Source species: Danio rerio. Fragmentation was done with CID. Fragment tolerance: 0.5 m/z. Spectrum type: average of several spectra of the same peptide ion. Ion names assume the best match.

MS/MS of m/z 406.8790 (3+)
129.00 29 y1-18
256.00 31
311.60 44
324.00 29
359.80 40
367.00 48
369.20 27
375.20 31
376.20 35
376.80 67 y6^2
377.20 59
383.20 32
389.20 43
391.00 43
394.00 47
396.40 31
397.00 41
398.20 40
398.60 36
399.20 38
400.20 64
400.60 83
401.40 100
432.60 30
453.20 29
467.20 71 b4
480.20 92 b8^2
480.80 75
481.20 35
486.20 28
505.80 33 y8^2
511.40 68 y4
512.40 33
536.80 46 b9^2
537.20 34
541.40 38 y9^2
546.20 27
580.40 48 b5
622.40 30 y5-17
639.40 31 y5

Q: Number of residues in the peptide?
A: Residues: 10.

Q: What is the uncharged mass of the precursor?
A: That works out to 1217.615 Da: (m/z − 1.00728) × 3.

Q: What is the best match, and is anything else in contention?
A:
1. HAEELQHNLK 0.99

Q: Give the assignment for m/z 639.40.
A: The annotation at m/z 639.40 is y5, which stands for the last 5 residues (QHNLK), charge 1+.

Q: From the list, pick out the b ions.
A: b4, b5, b8 and b9.

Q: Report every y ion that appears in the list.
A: y4, y5, y6, y8 and y9.